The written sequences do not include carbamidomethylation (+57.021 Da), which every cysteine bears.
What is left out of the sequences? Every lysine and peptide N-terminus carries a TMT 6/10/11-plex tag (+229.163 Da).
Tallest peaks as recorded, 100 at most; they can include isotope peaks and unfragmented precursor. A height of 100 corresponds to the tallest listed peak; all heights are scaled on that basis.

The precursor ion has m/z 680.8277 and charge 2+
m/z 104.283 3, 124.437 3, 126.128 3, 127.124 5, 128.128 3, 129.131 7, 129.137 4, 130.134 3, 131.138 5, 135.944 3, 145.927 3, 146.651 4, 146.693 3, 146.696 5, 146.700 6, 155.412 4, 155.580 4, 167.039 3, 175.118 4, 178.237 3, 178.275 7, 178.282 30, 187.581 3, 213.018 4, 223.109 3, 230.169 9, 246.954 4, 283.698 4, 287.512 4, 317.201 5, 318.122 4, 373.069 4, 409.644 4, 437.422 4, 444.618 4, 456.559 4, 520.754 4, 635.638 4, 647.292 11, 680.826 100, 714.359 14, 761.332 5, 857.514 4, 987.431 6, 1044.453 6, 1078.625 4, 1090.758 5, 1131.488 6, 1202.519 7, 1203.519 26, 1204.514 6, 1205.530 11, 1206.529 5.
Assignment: SGPENPGSACR
Match confidence: confident
Modified residues: only the fixed ones; Elemental formula: C51[13C]4H90N17[15N]O20S; Theoretical neutral mass: 1359.6404 Da; Intensity explained: 49%; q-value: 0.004; Neutral mass: 1359.641 Da; Order taken from the database: P3-E4, P6-C10
Ions assigned: 680.826 [parent++], 714.359 [b5], 647.292 [y6], 230.169 [tag ion], 129.131 [reporter], 1044.453 [y10], 987.431 [y9], 127.124 [reporter], 317.201 [b1], 761.332 [y7], 131.138 [reporter], 129.137 [reporter], 318.122 [y2-NH3], 175.118 [y1], 130.134 [reporter], 126.128 [reporter], 128.128 [reporter]

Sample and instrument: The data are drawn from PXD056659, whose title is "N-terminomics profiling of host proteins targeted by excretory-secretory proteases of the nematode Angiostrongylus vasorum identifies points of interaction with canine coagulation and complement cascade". Organisms in this study: Canis lupus familiaris and Angiostrongylus vasorum. Recorded for this sample: material: serum; health: healthy; tmt channels: Angiostrongylus vasorum ESP-treated and PBS control, 5 dogs each; extract: post-polymer N-terminal peptides (TAILS). The digestion used trypsin. Precursors were fragmented using HCD; instrument: Orbitrap Fusion Lumos.